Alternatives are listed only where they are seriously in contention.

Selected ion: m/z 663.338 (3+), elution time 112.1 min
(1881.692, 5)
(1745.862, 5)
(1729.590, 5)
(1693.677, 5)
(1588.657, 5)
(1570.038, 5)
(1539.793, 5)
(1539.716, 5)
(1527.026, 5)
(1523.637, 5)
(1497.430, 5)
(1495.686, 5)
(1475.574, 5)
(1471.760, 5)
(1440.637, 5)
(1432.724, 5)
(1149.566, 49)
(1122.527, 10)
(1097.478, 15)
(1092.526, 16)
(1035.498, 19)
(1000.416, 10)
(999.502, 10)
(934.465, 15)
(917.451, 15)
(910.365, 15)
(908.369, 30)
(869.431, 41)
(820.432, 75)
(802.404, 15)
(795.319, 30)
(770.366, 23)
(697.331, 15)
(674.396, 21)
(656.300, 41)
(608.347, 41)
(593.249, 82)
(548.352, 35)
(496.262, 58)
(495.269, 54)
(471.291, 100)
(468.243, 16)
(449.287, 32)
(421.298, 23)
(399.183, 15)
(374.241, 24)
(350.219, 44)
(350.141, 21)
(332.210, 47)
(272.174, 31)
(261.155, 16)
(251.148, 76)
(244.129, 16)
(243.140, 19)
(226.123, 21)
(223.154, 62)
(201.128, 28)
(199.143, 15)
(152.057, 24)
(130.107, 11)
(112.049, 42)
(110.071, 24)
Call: HIVVVGSM(+15.99)GGTNPDHPLNK (99%)
Mods: oxidation on M8 | Monoisotopic mass: 1986.9945 Da | Share of listed intensity explained: 53% | Order taken from the database: H1-I2, G6-M8, G10-T11, P13-D14, N18-K19
Fragment ions:
- Imm-H, 110.071
- int VV, 199.143
- a_2, 223.154
- y_2-NH3, 244.129
- b_2, 251.148
- y_2, 261.155
- b_3-H2O, 332.210
- b_3, 350.219
- y_3, 374.241
- b_4, 449.287
- b_10-H2O 2+, 468.243
- y_4, 471.291
- b_5, 548.352
- y_5, 608.347
- b_7-H2O, 674.396
- y_15 2+, 770.366
- y_7, 820.432
- y_17 2+, 869.431
- y_8-NH3, 917.451
- y_8, 934.465
- y_10, 1092.526
- y_11, 1149.566
- y_14, 1440.637
- y_15, 1539.716

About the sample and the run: Taxon: Arabidopsis thaliana. The peptides result from digestion with trypsin. Data acquired on TripleTOF 5600.